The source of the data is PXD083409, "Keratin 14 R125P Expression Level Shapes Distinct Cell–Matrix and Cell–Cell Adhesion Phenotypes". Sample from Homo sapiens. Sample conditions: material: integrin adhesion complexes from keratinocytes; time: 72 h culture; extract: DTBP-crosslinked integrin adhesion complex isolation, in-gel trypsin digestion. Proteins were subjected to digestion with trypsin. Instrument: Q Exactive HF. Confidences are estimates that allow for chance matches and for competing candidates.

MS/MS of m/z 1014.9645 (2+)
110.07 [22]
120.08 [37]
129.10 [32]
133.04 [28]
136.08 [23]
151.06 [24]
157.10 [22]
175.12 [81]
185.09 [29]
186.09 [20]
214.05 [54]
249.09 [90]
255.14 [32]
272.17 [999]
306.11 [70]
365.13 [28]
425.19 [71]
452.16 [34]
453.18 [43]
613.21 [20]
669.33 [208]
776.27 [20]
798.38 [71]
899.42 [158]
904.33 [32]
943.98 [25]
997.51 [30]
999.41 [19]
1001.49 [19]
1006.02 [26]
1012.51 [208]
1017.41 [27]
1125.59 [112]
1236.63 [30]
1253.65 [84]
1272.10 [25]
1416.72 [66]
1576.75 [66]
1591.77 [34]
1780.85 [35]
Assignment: TM[+15.9949]GFC[+57.0215]YQILTEPNADPR
Estimated confidence: 99%
Could also be: none
PTMs: oxidation on M2 and carbamidomethylation on C5 | Chemical formula: C87H133N23O29S2 | Precursor mass error: +3.1 ppm | Bonds covered: 12 of 16 | From protein: Importin-7 (IPO7, O95373) | Observed mass: 2027.914 Da | Residues whose order the peaks leave open: T1-M2, P12-D15
Ions assigned: 272.17: y2; 669.33: y6; 1012.51: y9; 899.42: y8; 1125.59: y10; 249.09: b2; 1253.65: y11; 175.12: y1; 425.19: a4; 798.38: y7; 306.11: b3; 1576.75: y13; 1416.72: y12; 453.18: b4; 120.08: imm. F; 1780.85: y15; 452.16: internal C[+57.0215]YQ; 255.14: y2-NH3; 904.33: b7; 1236.63: y11-NH3; 185.09: b2-CH4SO; 133.04: imm. C(cam); 365.13: internal GFC[+57.0215]; 1017.41: b8; 136.08: imm. Y; 776.27: b6; 186.09: internal NA; 613.21: b5; 999.41: b8-H2O